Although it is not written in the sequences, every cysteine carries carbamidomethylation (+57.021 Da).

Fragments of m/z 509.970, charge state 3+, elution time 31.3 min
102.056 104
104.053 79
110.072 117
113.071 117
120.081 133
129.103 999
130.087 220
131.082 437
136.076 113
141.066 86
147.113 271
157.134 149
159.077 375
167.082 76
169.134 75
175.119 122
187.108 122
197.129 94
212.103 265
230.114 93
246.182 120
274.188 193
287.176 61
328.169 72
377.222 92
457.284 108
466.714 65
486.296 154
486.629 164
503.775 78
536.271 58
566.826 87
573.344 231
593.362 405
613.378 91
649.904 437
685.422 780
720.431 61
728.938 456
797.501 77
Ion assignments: 147.113 [y1 +K]; 246.182 [y2 +V]; 377.222 [y3 +M]; 573.344 [y5 +PV]; 287.176 [y5++]; 593.362 [y10++]; 649.904 [y11++ +I]; 685.422 [y12++ +A]; 457.284 [y12+++]; 728.938 [y13++ +S]; 486.296 [y13+++]; 159.077 [b2 +AS]; 230.114 [b3 +A]; 129.103 [y1-H2O]; 130.087 [y1-NH3]; 720.431 [y13-NH3++]; 141.066 [b2-H2O]; 212.103 [b3-H2O]; 131.082 [a2]; 169.134 [int PV-CO]; 197.129 [int PV]; 328.169 [int PVM]; 104.053 [imm(M)]; 486.629 [y13+++ iso1]
Likeliest peptide: ASAILRSQKPVMVK
Confidence in the match: fairly confident
Could also be: -
PTMs: none; Calculated mass: 1526.8967 Da; Share of listed intensity explained: 78%; From protein: Large ribosomal subunit protein eL28 (RPL28, P46779); Observed mass: 1526.888 Da; Order not fixed by the main ion series: L5-K9, P10-V11

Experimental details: The material is from Homo sapiens. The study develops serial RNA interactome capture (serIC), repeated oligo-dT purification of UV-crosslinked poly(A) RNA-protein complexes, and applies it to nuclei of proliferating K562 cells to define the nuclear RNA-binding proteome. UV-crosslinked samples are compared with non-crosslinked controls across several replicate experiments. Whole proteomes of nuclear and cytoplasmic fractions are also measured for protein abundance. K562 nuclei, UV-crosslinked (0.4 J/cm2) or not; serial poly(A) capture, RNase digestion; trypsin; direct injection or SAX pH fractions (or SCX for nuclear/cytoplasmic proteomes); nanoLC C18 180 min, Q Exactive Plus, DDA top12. Peptides were produced with trypsin as the protease. For these spectra the fragmentation method was HCD.